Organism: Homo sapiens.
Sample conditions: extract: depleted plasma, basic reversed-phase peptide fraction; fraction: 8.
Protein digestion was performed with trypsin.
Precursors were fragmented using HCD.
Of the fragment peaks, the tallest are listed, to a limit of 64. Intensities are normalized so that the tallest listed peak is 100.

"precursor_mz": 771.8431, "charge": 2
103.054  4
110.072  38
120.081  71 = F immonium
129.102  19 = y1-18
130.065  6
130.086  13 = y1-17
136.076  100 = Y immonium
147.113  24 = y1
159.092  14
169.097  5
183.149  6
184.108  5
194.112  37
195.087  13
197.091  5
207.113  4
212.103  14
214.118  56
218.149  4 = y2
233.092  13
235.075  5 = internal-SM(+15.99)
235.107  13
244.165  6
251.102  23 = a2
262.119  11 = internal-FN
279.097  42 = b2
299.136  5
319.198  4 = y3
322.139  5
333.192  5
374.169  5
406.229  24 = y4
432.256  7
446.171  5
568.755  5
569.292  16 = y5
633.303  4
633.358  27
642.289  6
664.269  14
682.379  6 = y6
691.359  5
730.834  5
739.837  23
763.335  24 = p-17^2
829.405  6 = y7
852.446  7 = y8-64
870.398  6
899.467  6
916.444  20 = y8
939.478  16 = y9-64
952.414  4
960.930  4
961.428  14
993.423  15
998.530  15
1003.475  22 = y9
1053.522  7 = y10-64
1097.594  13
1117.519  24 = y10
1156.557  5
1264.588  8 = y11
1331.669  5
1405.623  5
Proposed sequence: YDFNSSM(+15.99)LYSTAK
Match confidence: 0.99
Formula: C68H99N15O24S; Monoisotopic mass: 1541.6708 Da; Precursor mass error: +0.5 ppm; Share of listed intensity explained: 52%; Bond coverage: 11 of 12; Protein: Apolipoprotein B-100 (APOB, P04114); Species: Homo sapiens; Neutral mass: 1541.672 Da; Stretches of unproven order: Y1-D2